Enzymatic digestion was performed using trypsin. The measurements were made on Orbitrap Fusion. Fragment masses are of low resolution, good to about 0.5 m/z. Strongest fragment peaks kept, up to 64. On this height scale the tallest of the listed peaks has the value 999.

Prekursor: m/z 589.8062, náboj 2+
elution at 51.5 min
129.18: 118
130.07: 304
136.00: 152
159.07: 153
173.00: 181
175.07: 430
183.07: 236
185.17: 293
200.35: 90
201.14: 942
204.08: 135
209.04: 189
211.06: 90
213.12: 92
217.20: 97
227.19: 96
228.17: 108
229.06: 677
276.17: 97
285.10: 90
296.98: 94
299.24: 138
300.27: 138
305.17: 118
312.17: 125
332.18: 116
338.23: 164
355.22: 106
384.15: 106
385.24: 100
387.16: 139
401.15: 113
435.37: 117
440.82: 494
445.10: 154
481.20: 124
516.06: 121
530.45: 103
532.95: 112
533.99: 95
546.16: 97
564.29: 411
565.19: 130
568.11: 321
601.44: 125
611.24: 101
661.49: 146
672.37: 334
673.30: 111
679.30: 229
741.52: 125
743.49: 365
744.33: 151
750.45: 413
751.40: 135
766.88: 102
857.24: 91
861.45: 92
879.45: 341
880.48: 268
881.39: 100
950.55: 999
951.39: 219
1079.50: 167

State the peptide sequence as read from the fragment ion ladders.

For the precursor at m/z 589.8062 in charge state 2+, the neutral mass is 1177.598 Da.

y series from the C-terminal end, starting value H2O + H+ (19.018):
y1 175.07: +156.05 = R
y2 338.23: +163.16 = Y
y4 564.29: +226.06 = possibly E + P, or L/I + L/I (order not shown)
y5 679.30: +115.01 = D
y6 750.45: +71.15 = A
y7 879.45: +129.00 = E
y8 950.55: +71.10 = A
y9 1079.50: +128.95 = E
From the final y ion to the full peptide (MH+): 99.11 = V

Partial sequence: VEAEAD(226.06 Da)YR.

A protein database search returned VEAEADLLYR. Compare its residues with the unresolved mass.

226.06: LL, 226.168 by calculation
The peptide's calculated mass is 1177.598 Da.

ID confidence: 0.99
Fragment matches: 950.55 is y8, 201.14 is a2, 229.06 is b2, 175.07 is y1, 750.45 is y6, 564.29 is y4, 879.45 is y7, 679.30 is y5, 951.39 is y8 isotope, 1079.50 is y9, 338.23 is y2, 136.00 is imm(Y), 751.40 is y6 isotope, 565.19 is y4 isotope, 401.15 is a4, 861.45 is y7-H2O, 211.06 is b2-H2O